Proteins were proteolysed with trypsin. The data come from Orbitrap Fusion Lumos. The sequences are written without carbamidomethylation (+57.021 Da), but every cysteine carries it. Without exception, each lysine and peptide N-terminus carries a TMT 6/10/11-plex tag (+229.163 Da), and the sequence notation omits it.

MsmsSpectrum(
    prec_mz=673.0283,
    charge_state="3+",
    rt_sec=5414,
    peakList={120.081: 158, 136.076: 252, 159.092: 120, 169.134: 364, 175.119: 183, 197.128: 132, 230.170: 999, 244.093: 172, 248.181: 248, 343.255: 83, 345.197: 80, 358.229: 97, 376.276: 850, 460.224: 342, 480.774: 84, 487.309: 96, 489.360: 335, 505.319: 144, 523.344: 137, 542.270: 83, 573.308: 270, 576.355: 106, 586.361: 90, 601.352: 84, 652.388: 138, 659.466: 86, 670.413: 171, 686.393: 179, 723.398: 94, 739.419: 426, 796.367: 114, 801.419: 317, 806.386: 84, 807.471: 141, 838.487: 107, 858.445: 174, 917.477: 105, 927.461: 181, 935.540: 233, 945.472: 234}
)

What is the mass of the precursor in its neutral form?
A neutral mass of 2016.063 Da follows from (m/z − 1.00728) × 3.

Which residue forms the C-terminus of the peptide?
K, that is, lysine.

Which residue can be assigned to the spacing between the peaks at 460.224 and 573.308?
The two peaks differ by 113.084; this matches leucine or isoleucine (L/I), residue mass 113.084.

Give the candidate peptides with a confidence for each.
1. DDILN[Deamidated]GSHPVSFEK: 0.99

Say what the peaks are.
120.081 (immonium F), 169.134 (internal-PV-CO), 197.128 (internal-PV), 230.170 (intact tag), 345.197 (b1), 376.276 (y1), 460.224 (b2), 487.309 (y2-H2O), 505.319 (y2), 573.308 (b3), 652.388 (y3), 686.393 (b4), 739.419 (y4), 801.419 (b5), 838.487 (y5), 858.445 (b6), 917.477 (a7), 927.461 (b7-H2O), 935.540 (y6), 945.472 (b7)

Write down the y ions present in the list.
y1, y2, y3, y4, y5 and y6.